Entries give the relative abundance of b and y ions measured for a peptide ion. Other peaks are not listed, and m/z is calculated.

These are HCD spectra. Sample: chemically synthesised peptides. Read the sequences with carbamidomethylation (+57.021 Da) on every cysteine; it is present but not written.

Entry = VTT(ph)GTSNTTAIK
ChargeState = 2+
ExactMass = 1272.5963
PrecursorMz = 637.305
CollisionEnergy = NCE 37
147.113  999 = y1
201.123  390 = b2
260.197  440 = y2
331.234  250 = y3
432.282  230 = y4
533.329  220 = y5
647.372  290 = y6
734.404  579 = y7
835.452  220 = y8
892.473  599 = y9
END

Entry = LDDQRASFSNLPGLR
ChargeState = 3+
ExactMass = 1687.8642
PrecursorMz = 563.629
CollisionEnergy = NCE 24
175.119  10 = y1
221.642  190 = y4^2
229.118  90 = b2
278.184  20 = y5^2
344.145  20 = b3
345.224  40 = y3
378.722  10 = y7^2
393.691  20 = b7^2
442.277  999 = y4
452.256  10 = y8^2
467.225  30 = b8^2
510.741  40 = b9^2
555.361  90 = y5
567.762  190 = b10^2
609.341  20 = y11^2
624.304  170 = b11^2
628.305  10 = b5
669.404  100 = y6
673.370  60 = y12^2
699.342  20 = b6
730.884  220 = y13^2
756.436  80 = y7
786.374  40 = b7
788.397  200 = y14^2
903.505  20 = y8
933.442  40 = b8
1020.474  20 = b9
1134.517  100 = b10
1247.601  40 = b11
END

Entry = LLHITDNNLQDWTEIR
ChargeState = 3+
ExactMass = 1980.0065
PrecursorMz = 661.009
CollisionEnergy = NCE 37
175.119  380 = y1
227.175  60 = b2
288.203  649 = y2
364.234  999 = b3
417.246  350 = y3
477.318  320 = b4
518.293  509 = y4
578.366  120 = b5
693.393  150 = b6
704.373  979 = y5
807.436  270 = b7
819.400  919 = y6
921.479  480 = b8
947.458  669 = y7
1034.563  40 = b9
1060.542  70 = y8
END